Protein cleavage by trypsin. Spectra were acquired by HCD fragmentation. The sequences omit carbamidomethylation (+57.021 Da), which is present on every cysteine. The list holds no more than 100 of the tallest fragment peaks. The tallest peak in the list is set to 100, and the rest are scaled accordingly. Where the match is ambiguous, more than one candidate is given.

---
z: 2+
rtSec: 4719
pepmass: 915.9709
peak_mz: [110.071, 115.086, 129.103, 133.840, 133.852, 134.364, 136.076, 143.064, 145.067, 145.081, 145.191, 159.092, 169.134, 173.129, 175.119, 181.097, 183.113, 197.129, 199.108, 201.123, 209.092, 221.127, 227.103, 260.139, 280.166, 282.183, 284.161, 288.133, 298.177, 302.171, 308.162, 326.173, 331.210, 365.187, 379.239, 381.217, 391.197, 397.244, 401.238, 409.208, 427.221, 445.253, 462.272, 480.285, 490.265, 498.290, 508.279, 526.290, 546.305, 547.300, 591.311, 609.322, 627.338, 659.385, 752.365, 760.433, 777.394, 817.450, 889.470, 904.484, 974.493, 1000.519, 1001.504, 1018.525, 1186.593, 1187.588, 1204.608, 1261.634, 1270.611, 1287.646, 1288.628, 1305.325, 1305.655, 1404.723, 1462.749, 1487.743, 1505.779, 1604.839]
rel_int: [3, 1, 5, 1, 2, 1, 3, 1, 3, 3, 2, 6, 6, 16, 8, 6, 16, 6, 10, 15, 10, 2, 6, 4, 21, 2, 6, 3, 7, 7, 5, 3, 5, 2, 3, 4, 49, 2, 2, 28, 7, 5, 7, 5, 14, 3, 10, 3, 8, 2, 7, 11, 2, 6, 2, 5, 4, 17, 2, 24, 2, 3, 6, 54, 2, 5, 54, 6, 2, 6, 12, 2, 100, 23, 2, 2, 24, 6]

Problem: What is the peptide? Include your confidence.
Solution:
1. EPVTVTWNSGTLTNGVR (99%)

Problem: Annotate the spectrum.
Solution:
159.092: immonium W
169.134: int. PV-CO
173.129: int. VT-CO
175.119: y1
183.113: int. VT-H2O
197.129: int. PV
199.108: a2
201.123: int. VT
209.092: b2-H2O
227.103: b2
260.139: int. TW-CO
284.161: int. TVT-H2O
288.133: int. TW
298.177: a3
302.171: int. TVT
308.162: b3-H2O
326.173: b3
331.210: y3
397.244: int. PVTV
401.238: int. VTVT
409.208: b4-H2O
427.221: b4
445.253: y4
498.290: a5
508.279: b5-H2O
526.290: b5
546.305: y5
609.322: b6-H2O
627.338: b6
659.385: y6
760.433: y7
817.450: y8
904.484: y9
1000.519: y10-H2O
1001.504: y10-NH3
1018.525: y10
1186.593: y11-H2O
1187.588: y11-NH3
1204.608: y11
1287.646: y12-H2O
1288.628: y12-NH3
1305.655: y12
1404.723: y13
1487.743: y14-H2O
1505.779: y14
1604.839: y15

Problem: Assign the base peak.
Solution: m/z 1305.655: y12, the last 12 residues (TWNSGTLTNGVR), charge 1+.

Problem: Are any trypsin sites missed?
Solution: No.

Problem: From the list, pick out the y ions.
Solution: y1, y3, y4, y5, y6, y7, y8, y9, y10, y11, y12, y13, y14 and y15.